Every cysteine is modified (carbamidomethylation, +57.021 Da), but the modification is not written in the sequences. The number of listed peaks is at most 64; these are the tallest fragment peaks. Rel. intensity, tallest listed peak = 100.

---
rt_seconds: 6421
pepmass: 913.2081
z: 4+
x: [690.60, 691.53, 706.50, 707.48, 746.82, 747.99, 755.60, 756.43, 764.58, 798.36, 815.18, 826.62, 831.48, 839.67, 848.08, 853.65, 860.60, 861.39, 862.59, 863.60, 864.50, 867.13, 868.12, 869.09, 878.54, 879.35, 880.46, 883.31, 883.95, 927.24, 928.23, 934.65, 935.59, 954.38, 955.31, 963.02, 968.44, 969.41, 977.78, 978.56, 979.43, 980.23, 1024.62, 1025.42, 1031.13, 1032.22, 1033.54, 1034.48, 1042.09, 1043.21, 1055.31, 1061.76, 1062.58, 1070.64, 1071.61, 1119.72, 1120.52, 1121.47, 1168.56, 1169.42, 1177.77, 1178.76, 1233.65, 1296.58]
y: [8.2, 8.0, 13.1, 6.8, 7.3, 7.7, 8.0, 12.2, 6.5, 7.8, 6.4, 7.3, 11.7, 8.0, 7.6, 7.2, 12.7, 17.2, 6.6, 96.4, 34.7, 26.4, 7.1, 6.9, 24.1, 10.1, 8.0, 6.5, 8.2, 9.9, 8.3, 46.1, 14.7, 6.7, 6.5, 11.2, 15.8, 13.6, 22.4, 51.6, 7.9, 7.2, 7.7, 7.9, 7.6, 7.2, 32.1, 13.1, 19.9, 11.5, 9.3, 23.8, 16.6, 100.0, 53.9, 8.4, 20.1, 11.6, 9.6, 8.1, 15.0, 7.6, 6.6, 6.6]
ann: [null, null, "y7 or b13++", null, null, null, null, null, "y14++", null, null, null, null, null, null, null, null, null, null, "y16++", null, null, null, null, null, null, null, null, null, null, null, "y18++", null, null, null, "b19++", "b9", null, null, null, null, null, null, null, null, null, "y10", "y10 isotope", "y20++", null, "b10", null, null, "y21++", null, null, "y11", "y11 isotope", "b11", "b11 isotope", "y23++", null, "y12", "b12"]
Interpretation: GISEDSHLESLQDVGQSAAPTFM[Oxidation]ISPETVTGTGK[Label:13C(6)15N(2)]K[Label:13C(6)15N(2)]
Certainty: very high
Other candidates: none found
Modified residues: oxidation on M23, a heavy SILAC label on K34 and a heavy SILAC label on K35
Molecular formula: C142[13C]12H249N37[15N]4O58S
Matched intensity: 43%
Bond coverage: 12 of 34
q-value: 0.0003
Organism: Homo sapiens
Neutral mass: 3648.803 Da
Order taken from the database: G1-E9, D13-V14, Q16-S17, P20-T21, F22-M23, P26-K35

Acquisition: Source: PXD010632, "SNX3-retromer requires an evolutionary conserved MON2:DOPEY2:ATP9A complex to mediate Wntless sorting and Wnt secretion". Sample: Homo sapiens. Sample conditions: strain: RPE-1; material: cell lysate; extract: GFP nanotrap immunoprecipitation; silac channels: GFP (light), GFP-SNX3 (medium), GFP-SNX12 (heavy). The proteins were cleaved with trypsin. Instrument: LTQ Orbitrap Velos; fragmentation: CID. Fragment m/z values are accurate only to about 0.5.